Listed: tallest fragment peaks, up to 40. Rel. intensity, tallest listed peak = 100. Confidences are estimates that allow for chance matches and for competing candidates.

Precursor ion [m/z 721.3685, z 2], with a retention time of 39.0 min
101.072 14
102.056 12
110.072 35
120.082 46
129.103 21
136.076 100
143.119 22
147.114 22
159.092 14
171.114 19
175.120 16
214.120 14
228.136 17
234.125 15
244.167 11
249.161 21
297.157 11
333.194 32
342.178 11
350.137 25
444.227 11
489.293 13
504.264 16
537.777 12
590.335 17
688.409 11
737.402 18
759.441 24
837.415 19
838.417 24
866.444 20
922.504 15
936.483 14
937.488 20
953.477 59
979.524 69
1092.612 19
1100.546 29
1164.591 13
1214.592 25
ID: DAYLGYAVEVVSR
Match confidence: 95%
Modifications: none; Calculated monoisotopic mass: 1440.7249 Da; Bonds covered: 6 of 12; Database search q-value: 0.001; From protein: Integrin subunit alpha M (ITGAM, F7ASK6); Species: Equus caballus; Measured neutral mass: 1440.722 Da; Residues the ladder does not order: D1-Y3, V8-S12
Peak identities: 102.056 -> E immonium, 136.076 -> Y immonium, 175.120 -> y1, 350.137 -> b3, 688.409 -> y6, 759.441 -> y7, 922.504 -> y8, 979.524 -> y9, 1092.612 -> y10
Probably mixed in: AGVNFSEFTGVWK, charge 2, m/z 721.36; its peaks: 147.114 -> y1, 228.136 -> b3, 333.194 -> y2, 342.178 -> b4, 590.335 -> y5, 737.402 -> y6, 866.444 -> y7, 953.477 -> y8, 1100.546 -> y9, 1214.592 -> y10

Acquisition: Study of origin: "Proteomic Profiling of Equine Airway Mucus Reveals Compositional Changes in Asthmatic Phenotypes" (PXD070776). The material is from Equus caballus. Recorded for this sample: material: airway mucus from bronchoalveolar lavage fluid; extract: Alcian Blue precipitated mucus pellet, FASP tryptic digest. Cleavage enzyme: trypsin. Instrument and fragmentation method: Q Exactive HF, HCD.